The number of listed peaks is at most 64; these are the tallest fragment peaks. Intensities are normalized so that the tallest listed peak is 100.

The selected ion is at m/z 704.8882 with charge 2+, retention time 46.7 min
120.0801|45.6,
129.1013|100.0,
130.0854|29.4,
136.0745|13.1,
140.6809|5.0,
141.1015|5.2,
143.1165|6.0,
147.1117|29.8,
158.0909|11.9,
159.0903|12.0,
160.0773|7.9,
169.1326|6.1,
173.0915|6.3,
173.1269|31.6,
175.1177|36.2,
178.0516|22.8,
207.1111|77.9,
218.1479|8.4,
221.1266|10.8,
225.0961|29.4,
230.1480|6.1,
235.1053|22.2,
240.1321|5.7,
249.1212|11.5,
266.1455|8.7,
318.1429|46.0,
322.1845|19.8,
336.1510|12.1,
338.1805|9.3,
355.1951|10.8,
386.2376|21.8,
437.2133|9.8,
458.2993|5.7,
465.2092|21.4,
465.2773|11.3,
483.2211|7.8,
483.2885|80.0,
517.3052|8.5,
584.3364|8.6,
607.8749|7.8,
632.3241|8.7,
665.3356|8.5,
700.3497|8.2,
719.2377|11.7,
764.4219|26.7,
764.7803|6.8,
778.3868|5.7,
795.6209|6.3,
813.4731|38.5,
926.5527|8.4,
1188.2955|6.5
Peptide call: SFTFITKTPPAAK - very high
Modified residues: none; Formula: C67H105N15O18; Calculated mass: 1407.7762 Da; Error: -10.2 ppm; Organism: Streptomyces coelicolor
Annotated peaks: 120.0801 is F immonium, 129.1013 is y1-18, 130.0854 is y1-17, 147.1117 is y1, 207.1111 is a2, 218.1479 is y2, 221.1266 is int(FT-28), 230.1480 is int(TK), 235.1053 is b2, 240.1321 is int(PAA), 249.1212 is int(FT), 266.1455 is int(PPA), 318.1429 is b3-18, 336.1510 is b3, 386.2376 is y4, 465.2092 is b4-18, 483.2211 is b4, 483.2885 is y5, 584.3364 is y6, 813.4731 is y8, 926.5527 is y9

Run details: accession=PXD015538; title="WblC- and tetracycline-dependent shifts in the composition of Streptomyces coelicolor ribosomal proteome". Sample source (organism): Streptomyces coelicolor A3(2). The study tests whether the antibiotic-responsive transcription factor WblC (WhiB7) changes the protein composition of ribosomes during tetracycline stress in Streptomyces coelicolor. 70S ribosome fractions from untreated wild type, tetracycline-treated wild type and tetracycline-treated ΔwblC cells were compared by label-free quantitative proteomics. Recorded for this sample: strain: A3(2); material: 70S ribosome fraction; genotype: wblC deletion mutant; treatment: tetracycline; dose: 0.25 µg/ml; time: 2 h. Cleaved with trypsin. Run on Q Exactive, fragmented with HCD.